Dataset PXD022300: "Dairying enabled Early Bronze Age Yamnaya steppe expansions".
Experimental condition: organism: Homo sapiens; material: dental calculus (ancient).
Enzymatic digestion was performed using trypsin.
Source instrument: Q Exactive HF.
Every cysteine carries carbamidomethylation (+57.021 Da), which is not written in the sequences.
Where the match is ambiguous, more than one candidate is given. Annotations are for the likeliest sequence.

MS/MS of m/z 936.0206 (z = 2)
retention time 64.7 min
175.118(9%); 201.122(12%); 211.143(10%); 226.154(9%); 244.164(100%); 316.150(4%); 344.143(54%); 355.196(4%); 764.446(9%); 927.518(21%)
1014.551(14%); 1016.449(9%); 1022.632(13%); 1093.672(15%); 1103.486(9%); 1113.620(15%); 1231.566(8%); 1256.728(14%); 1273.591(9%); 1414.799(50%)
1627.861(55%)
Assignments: 244.164 -> y2, 1022.632 -> y9, 1093.672 -> y10, 1256.728 -> y11, 1414.799 -> y13, 764.446 -> y14^2+, 344.143 -> b3, 1627.861 -> b15, 226.154 -> y2-18, 355.196 -> y3-18, 316.150 -> a3, 211.143 -> internal PL
Interpretation: DDIIGTYAGLRPLLQ[Deamidated]PK, good, 85%
Share of listed intensity explained: 76%
Observed mass: 1870.027 Da
Order taken from the database: D1-I3, G5-T6, G9-Q15, P16-K17